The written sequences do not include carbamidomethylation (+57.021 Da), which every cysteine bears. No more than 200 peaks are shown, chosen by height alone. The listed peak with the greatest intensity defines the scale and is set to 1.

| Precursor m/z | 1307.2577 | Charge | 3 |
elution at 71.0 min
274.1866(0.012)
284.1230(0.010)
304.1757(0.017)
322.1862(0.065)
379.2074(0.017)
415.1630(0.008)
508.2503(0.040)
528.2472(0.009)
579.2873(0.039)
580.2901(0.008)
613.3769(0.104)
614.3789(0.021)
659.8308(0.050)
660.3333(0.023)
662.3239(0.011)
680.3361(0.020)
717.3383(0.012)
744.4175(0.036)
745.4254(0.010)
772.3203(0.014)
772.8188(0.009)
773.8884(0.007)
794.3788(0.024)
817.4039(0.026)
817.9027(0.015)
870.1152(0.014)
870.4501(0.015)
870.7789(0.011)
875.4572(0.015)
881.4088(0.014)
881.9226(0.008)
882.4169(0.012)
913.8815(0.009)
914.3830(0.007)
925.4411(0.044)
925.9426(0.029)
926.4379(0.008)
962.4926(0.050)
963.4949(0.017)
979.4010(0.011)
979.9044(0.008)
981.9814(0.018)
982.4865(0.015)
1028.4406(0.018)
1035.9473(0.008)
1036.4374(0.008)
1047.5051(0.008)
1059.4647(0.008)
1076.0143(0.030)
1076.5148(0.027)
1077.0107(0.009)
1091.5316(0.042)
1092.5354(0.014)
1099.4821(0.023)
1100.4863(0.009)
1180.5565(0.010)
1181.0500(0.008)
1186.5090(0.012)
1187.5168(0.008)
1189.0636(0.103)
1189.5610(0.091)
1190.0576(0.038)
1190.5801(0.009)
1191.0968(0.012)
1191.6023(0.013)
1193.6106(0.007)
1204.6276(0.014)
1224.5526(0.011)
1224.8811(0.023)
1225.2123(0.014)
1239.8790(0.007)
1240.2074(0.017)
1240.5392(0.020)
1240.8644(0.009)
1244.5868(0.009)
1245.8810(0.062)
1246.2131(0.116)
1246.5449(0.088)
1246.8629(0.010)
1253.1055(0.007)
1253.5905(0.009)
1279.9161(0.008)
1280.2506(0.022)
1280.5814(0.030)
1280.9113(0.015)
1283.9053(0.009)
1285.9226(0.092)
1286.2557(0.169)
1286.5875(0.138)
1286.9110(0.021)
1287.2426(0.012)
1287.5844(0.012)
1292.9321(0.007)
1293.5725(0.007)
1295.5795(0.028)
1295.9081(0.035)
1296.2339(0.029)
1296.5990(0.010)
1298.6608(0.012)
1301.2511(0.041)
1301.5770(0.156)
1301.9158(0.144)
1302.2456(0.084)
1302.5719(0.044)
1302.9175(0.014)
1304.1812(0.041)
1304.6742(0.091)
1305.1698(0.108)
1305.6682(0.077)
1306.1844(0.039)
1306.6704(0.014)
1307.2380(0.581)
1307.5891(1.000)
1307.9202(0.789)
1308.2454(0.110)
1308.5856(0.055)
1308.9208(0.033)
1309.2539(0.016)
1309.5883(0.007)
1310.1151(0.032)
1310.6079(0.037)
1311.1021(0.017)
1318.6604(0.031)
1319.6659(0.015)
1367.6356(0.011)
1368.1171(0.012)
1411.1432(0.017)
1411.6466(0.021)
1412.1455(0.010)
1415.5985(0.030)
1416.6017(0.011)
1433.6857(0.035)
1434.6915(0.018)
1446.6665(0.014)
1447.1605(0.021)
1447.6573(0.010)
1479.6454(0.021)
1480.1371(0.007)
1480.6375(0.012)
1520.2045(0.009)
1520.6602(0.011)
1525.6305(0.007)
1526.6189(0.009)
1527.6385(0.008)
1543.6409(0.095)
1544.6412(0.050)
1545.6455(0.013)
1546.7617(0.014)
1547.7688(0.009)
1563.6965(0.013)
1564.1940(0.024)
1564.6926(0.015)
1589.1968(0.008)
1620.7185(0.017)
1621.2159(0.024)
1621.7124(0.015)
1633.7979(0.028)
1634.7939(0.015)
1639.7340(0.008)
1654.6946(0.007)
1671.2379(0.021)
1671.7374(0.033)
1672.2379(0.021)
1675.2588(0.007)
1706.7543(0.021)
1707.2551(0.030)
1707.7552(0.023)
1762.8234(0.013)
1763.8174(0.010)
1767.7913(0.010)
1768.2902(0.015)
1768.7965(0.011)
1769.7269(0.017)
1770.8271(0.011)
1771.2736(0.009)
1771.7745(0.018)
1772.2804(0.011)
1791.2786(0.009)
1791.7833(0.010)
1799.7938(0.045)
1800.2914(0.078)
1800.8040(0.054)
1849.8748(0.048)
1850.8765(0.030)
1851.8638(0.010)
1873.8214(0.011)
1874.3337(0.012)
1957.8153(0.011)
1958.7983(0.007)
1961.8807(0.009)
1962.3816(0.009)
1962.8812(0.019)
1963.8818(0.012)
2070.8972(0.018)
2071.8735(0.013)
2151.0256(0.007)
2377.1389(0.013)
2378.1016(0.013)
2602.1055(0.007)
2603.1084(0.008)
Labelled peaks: [(274.19, "y2+"), (613.38, "y5+"), (744.42, "y6+"), (875.46, "y7+"), (962.49, "y8+"), (1091.53, "y9+"), (1204.63, "y10+"), (1318.66, "y11+"), (659.83, "y11++"), (1433.69, "y12+"), (717.34, "y12++"), (1546.76, "y13+"), (773.89, "y13++"), (1633.80, "y14+"), (817.40, "y14++"), (1762.82, "y15+"), (881.92, "y15++"), (1849.87, "y16+"), (925.44, "y16++"), (981.98, "y17++"), (1047.51, "y18++"), (2151.03, "y19+"), (1076.01, "y19++"), (2377.14, "y21+"), (1189.06, "y21++"), (1253.11, "y22++"), (1310.12, "y23++"), (1367.64, "y24++"), (1411.14, "y25++"), (1446.67, "y26++"), (1563.70, "y28++"), (1620.72, "y29++"), (1671.24, "y30++"), (1706.75, "y31++"), (1771.27, "y32++"), (1799.79, "y33++"), (1245.88, "y34+++"), (322.19, "b3+"), (379.21, "b4+"), (508.25, "b5+"), (579.29, "b6+"), (680.34, "b7+"), (794.38, "b8+"), (881.41, "b9+"), (1028.44, "b10+"), (1099.48, "b11+"), (1186.51, "b12+"), (1415.60, "b14+"), (1543.64, "b15+"), (772.32, "b15++"), (1769.73, "b17+"), (913.88, "b18++"), (1957.82, "b19+"), (979.40, "b19++"), (2070.90, "b20+"), (1035.95, "b20++"), (2602.11, "b25+"), (1479.65, "b28++"), (1180.56, "y21-NH3++"), (1244.59, "y22-NH3++"), (1767.79, "y33-CH4SO++"), (1791.28, "y33-NH3++"), (304.18, "b3-H2O+"), (662.32, "b7-H2O+"), (1525.63, "b15-H2O+"), (1526.62, "b15-NH3+"), (1285.92, "p-CH4SO+++"), (1301.25, "p-H2O+++"), (284.12, "int. PEG"), (415.16, "int. PEGM"), (528.25, "int. PEGMI"), (580.29, "b6+ iso1"), (614.38, "y5+ iso1"), (660.33, "y11++ iso1"), (745.43, "y6+ iso1"), (772.82, "b15++ iso1"), (817.90, "y14++ iso1"), (882.42, "y15++ iso1"), (914.38, "b18++ iso1"), (925.94, "y16++ iso1"), (926.44, "y16++ iso2"), (963.49, "y8+ iso1"), (979.90, "b19++ iso1"), (982.49, "y17++ iso1"), (1076.51, "y19++ iso1"), (1077.01, "y19++ iso2"), (1092.54, "y9+ iso1"), (1100.49, "b11+ iso1"), (1181.05, "y21-NH3++ iso1"), (1187.52, "b12+ iso1"), (1189.56, "y21++ iso1"), (1190.06, "y21++ iso2"), (1246.21, "y34+++ iso1"), (1246.54, "y34+++ iso2"), (1286.26, "p-CH4SO+++ iso1"), (1286.59, "p-CH4SO+++ iso2"), (1286.91, "p-CH4SO+++ iso3"), (1301.58, "p-H2O+++ iso1"), (1301.92, "p-H2O+++ iso2"), (1302.25, "p-H2O+++ iso3"), (1310.61, "y23++ iso1"), (1311.10, "y23++ iso2"), (1319.67, "y11+ iso1"), (1411.65, "y25++ iso1"), (1412.15, "y25++ iso2"), (1416.60, "b14+ iso1"), (1434.69, "y12+ iso1"), (1447.16, "y26++ iso1"), (1447.66, "y26++ iso2"), (1480.14, "b28++ iso1"), (1480.64, "b28++ iso2"), (1544.64, "b15+ iso1"), (1545.65, "b15+ iso2"), (1547.77, "y13+ iso1"), (1564.19, "y28++ iso1"), (1564.69, "y28++ iso2"), (1621.22, "y29++ iso1"), (1621.71, "y29++ iso2"), (1634.79, "y14+ iso1"), (1671.74, "y30++ iso1"), (1672.24, "y30++ iso2"), (1707.26, "y31++ iso1"), (1707.76, "y31++ iso2"), (1763.82, "y15+ iso1"), (1768.29, "y33-CH4SO++ iso1"), (1768.80, "y33-CH4SO++ iso2"), (1771.77, "y32++ iso1"), (1772.28, "y32++ iso2"), (1791.78, "y33-NH3++ iso1"), (1800.29, "y33++ iso1"), (1800.80, "y33++ iso2"), (1850.88, "y16+ iso1"), (2603.11, "b25+ iso1")]
Likeliest peptide: ALHGEATNSM(+15.99)ASDNQPEGMISESLDNLESMMPNKVR
Estimated confidence: 99%
Mods: oxidation on M10
Chemical formula: C158H259N47O61S4
Calculated mass: 3918.7492 Da
Explained intensity: 51%
Backbone bonds with an ion: 30 of 35
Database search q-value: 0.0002
Protein: Double-stranded RNA-specific adenosine deaminase (ADAR, P55265)
Residues: 679-714
Taxon: Homo sapiens
Neutral mass: 3918.751 Da

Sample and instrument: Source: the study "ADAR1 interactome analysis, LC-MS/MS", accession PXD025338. The sample was sourced from Homo sapiens. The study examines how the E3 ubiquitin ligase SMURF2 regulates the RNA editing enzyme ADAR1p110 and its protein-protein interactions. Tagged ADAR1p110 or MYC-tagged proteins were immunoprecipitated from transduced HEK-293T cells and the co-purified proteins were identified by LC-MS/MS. The digesting enzyme was trypsin. The measurements used Q Exactive as the mass spectrometer and HCD for fragmentation.